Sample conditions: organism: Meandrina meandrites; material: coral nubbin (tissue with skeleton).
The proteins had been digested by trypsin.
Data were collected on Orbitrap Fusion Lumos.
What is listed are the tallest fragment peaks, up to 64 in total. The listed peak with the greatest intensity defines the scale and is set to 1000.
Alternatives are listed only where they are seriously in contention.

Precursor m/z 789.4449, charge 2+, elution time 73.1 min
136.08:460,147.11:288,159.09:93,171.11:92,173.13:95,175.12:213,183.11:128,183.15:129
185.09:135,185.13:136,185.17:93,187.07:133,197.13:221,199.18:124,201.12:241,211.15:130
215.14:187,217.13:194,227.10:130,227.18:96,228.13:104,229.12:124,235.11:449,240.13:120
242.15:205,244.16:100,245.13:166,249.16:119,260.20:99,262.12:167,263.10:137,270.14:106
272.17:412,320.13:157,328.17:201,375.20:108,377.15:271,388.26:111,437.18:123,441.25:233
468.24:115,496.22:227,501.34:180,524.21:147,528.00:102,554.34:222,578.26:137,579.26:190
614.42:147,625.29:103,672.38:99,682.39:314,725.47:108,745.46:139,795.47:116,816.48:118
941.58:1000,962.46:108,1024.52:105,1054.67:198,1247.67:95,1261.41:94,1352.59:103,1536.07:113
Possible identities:
1) DFGGFLPVMLLQIK: 99%
Mods: none; Theoretical neutral mass: 1576.8687 Da; Mass error: +4.1 ppm; Intensity explained: 41%; Cleavages seen: 11 of 13; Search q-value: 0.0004; Neutral mass: 1576.875 Da; Order taken from the database: D1-F2, P7-V8
Peak identities: y1 (147.11); y2 (260.20); y3 (388.26); y4 (501.34); y5 (614.42); y6 (745.46); y8 (941.58); y9 (1054.67); b2 (263.10); b3 (320.13); b4 (377.15); b5 (524.21); a2 (235.11); int(FGG) (262.12); int(PVM) (328.17); int(GGFL) (375.20); int(LPVM) (441.25); int(PVMLL) (554.34); int(PVMLLQ) (682.39)